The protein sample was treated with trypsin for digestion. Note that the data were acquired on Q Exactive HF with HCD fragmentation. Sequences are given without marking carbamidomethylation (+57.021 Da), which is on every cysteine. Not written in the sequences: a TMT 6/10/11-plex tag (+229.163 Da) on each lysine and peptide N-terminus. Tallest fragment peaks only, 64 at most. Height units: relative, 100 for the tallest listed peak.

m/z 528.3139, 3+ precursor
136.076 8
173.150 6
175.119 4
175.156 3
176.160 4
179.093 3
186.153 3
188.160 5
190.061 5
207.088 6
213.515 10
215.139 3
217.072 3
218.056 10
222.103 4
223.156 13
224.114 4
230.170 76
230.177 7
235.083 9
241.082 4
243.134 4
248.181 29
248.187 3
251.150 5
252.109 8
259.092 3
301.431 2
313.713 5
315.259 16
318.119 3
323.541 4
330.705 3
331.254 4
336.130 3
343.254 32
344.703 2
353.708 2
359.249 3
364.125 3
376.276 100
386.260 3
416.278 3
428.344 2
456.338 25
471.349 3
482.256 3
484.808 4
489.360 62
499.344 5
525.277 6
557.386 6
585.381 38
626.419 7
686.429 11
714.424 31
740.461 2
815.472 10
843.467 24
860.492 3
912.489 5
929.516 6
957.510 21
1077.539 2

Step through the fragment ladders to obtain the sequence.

The precursor's neutral mass is 1581.920 Da, given m/z 528.3139 and charge 3+.

With water plus a proton (19.018) as the starting point, the y ladder from the C-terminus reads:
y1 376.276: +357.258 = K(+229.16)
y2 489.360: +113.084 = L/I
y3 626.419: +137.059 = H
y4 740.461: +114.042 = N
Taking the last y ion from MH+ leaves 842.47 = residues left unassigned

From a start of one proton (1.007), the b ions read from the N-terminal end:
b1 343.254: +342.247 = L/I with the terminal +229.16
b2 456.338: +113.084 = L/I
b3 585.381: +129.043 = E
b4 714.424: +129.043 = E
b5 843.467: +129.043 = E
b6 957.510: +114.043 = N
MH+ - H2O - last b ion: 607.41 = residues left unassigned

So the match is ILEEENHIK, and its mass works out to 1581.913 Da. These steps cannot tell L from I.

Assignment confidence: 99%
Peak identities:
| m/z | ion |
|---|---|
| 376.276 | y1 +K |
| 489.360 | y2 +I |
| 626.419 | y3 +H |
| 313.713 | y3(2+) |
| 740.461 | y4 +N |
| 343.254 | b1 +I |
| 456.338 | b2 +L |
| 585.381 | b3 +E |
| 714.424 | b4 +E |
| 843.467 | b5 +E |
| 957.510 | b6 +N |
| 359.249 | y1-NH3 |
| 471.349 | y2-H2O |
| 1077.539 | b7-NH3 |
| 315.259 | a1 |
| 428.344 | a2 |
| 557.386 | a3 |
| 686.429 | a4 |
| 815.472 | a5 |
| 929.516 | a6 |
| 215.139 | internal LE-CO |
| 223.156 | internal HI-CO |
| 224.114 | internal NH-CO |
| 241.082 | internal EE-H2O |
| 243.134 | internal LE |
| 251.150 | internal HI |
| 252.109 | internal NH |
| 259.092 | internal EE |
| 230.170 | tag ion |